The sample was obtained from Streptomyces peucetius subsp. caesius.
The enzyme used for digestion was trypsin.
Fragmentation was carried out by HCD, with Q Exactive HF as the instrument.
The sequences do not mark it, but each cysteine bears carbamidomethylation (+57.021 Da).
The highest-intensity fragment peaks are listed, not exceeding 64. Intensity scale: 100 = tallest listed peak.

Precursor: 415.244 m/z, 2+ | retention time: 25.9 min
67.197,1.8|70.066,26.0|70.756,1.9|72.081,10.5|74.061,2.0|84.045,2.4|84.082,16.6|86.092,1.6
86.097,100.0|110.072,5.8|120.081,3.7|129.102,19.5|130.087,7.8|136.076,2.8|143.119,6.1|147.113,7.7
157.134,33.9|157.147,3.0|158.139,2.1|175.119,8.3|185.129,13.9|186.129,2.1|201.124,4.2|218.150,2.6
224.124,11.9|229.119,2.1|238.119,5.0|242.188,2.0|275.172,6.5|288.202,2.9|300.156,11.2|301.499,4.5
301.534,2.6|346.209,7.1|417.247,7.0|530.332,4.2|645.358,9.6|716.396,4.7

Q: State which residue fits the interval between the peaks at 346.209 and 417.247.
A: For a gap of 71.038, the match is alanine (A), with residue mass 71.037.

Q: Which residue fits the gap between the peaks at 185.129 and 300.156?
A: A difference of 115.027 is observed; it matches aspartate (D), residue mass 115.027.

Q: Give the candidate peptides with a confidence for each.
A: LADLAAGAK (very high, 99%)

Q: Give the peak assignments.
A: imm(K-17) = 84.082, imm(L/I) = 86.097, y1-18 = 129.102, y1-17 = 130.087, y1 = 147.113, a2 = 157.134, a2 13C = 158.139, b2 = 185.129, y2-17 = 201.124, y2 = 218.150, int(DL) = 229.119, y3 = 275.172, b3 = 300.156, y4 = 346.209, y5 = 417.247, y6 = 530.332, y7 = 645.358, y8 = 716.396

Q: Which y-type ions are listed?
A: y1, y2, y3, y4, y5, y6, y7 and y8.